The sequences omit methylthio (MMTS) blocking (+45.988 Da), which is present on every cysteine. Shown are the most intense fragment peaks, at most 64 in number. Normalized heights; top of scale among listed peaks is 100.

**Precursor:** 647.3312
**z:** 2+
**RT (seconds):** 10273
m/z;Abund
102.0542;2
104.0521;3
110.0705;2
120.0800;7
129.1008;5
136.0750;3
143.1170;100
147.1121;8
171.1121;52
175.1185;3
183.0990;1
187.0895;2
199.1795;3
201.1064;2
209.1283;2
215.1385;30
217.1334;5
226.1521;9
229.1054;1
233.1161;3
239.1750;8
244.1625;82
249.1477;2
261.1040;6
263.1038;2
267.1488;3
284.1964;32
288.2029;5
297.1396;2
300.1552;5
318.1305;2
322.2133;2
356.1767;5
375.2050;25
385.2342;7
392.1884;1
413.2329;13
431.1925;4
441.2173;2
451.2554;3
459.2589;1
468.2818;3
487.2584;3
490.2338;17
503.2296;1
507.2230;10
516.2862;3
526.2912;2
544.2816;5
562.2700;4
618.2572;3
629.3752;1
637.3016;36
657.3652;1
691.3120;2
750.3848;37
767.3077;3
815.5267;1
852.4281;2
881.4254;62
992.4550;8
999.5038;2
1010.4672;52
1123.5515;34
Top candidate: GILEMLFDMPK 80% / GLLEMLFDMPK 20%
The sequence fits with Ile and with Leu.
Measured neutral mass: 1292.648 Da
Fragment annotation under the best match: 143.1170: a2 | 244.1625: y2 | 881.4254: y7 | 1010.4672: y8 | 171.1121: b2 | 750.3848: y6 | 637.3016: y5 | 1123.5515: y9 | 284.1964: b3 | 375.2050: y3 | 490.2338: y4 | 413.2329: b4 | 507.2230: MLFD internal | 992.4550: y8-18 | 147.1121: y1 | 120.0800: Imm-F | 129.1008: y1-18 | 544.2816: b5 | 562.2700: y9^2+ | 516.2862: a5 | 104.0521: Imm-M | 487.2584: ILEM internal | 441.2173: y7^2+ | 102.0542: Imm-E | 263.1038: FD internal | 657.3652: b6

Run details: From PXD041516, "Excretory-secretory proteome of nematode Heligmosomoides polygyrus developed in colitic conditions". Organism of origin: Heligmosomoides polygyrus bakeri. Sample conditions: material: excretory-secretory products; time: L4 stage (6 days post infection). The peptides result from digestion with trypsin. The data come from LTQ Orbitrap Elite.